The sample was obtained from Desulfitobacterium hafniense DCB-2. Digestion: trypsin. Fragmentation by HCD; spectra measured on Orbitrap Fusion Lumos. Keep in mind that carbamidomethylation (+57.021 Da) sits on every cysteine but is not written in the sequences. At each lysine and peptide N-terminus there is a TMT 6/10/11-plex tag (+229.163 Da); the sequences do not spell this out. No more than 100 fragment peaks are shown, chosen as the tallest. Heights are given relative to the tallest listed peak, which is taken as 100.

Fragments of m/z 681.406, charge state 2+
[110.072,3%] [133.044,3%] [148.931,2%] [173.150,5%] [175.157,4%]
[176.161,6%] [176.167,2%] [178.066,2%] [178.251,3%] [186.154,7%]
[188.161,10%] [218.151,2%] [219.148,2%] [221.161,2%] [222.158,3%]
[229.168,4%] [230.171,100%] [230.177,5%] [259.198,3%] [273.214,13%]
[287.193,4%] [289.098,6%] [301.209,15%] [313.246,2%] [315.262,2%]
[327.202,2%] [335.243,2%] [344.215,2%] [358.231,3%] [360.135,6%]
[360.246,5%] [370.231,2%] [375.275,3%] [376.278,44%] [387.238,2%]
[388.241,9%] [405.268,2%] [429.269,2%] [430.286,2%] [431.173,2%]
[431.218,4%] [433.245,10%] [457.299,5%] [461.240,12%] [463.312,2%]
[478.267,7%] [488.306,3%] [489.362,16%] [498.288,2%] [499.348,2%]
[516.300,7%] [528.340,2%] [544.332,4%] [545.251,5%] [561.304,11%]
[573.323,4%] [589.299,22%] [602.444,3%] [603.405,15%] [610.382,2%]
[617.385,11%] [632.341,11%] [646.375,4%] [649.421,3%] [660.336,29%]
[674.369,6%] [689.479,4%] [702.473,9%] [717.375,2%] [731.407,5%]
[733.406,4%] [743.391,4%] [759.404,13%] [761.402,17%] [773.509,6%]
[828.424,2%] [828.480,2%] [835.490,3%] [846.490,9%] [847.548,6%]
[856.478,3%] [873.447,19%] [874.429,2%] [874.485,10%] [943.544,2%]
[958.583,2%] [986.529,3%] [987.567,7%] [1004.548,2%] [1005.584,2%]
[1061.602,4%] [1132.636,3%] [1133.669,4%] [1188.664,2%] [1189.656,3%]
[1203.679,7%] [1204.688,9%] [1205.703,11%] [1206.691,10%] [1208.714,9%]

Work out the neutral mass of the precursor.
That works out to 1360.797 Da: (m/z − 1.00728) × 2.

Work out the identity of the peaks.
immonium C(cam)	133.044
intact tag	230.171
a1	273.214
b1	301.209
internal VNL	327.202
internal CQA	360.135
y1	376.278
a2	433.245
b2	461.240
y2	489.362
a3	561.304
b3	589.299
y3	603.405
a4	632.341
b4	660.336
y4	702.473
a5	731.407
b5	759.404
y5	773.509
b6	873.447
b7	986.529
y7	1061.602

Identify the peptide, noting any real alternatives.
ACQAVNLK (99%)
Probably mixed in: GTQGTSIIK (2+), giving b2 388.241, b3 516.300, b4 573.323, y3 602.444, b5 674.369, y4 689.479, b6 761.402, y6 847.548, b7 874.485, b8 987.567